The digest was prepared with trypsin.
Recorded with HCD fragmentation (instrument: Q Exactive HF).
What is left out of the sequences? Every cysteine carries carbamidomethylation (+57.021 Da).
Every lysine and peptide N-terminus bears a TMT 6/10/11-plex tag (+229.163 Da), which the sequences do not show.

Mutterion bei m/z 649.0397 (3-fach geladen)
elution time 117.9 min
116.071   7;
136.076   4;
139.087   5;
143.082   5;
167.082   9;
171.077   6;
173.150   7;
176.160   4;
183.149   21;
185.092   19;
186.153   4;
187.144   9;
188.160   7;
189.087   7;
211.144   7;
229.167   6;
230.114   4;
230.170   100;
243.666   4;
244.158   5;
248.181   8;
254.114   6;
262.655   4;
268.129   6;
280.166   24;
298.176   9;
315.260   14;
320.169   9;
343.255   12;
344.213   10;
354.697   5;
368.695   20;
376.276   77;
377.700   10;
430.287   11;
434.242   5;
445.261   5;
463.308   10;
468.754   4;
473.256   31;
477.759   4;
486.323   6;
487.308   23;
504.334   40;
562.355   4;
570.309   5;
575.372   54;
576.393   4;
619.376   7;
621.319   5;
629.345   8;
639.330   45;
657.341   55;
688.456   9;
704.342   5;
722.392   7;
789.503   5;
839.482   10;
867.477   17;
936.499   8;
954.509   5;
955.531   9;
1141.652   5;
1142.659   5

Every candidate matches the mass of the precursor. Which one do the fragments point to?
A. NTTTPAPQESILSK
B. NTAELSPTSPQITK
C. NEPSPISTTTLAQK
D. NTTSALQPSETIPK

Option C. A count of matched b and y ions gives 5 for A, 3 for B, 11 for C and 3 for D.

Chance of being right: 0.99
Peak labels: 167.082 [int(PS-H2O)] | 171.077 [int(ST-H2O)] | 183.149 [int(PI-CO)] | 185.092 [int(PS)] | 189.087 [int(ST)] | 211.144 [int(PI)] | 230.170 [whole tag] | 244.158 [y2-NH3++] | 280.166 [int(SPI-H2O)] | 298.176 [int(SPI)] | 344.213 [b1] | 376.276 [y1] | 445.261 [a2] | 473.256 [b2] | 486.323 [y2-H2O] | 487.308 [y2-NH3] | 504.334 [y2] | 570.309 [b3] | 575.372 [y3] | 629.345 [a4] | 639.330 [b4-H2O] | 657.341 [b4] | 688.456 [y4] | 789.503 [y5] | 839.482 [a6] | 867.477 [b6] | 936.499 [b7-H2O] | 954.509 [b7]